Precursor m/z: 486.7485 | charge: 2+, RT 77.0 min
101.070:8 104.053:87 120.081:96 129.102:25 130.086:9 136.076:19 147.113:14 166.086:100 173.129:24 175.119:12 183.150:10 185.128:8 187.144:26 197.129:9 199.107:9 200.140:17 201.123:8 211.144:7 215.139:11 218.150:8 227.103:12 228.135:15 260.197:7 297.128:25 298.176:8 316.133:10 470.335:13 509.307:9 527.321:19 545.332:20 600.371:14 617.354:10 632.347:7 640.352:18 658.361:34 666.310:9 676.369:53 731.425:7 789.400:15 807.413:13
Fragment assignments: y1 = 166.086; y2 = 297.128; b5 = 545.332; b6 = 676.369; b7 = 807.413; b5-H2O = 527.321; b6-H2O = 658.361; b7-H2O = 789.400; int. TL-CO = 187.144; int. TL-H2O = 197.129; int. TL = 215.139; imm M = 104.053; imm F = 120.081
What it could be:
- KTLTTMMF [0.45]
- other [0.55]
Neutral mass: 971.482 Da

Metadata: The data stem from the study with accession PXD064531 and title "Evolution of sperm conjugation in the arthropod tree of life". Sample conditions: organism: Cuerna striata; material: spermatostyles (pooled from several males); extract: SDS-PAGE gel slice, in-gel tryptic digest; fraction: gel slice 2. The proteins underwent trypsin digestion. MS used: Orbitrap Fusion Lumos.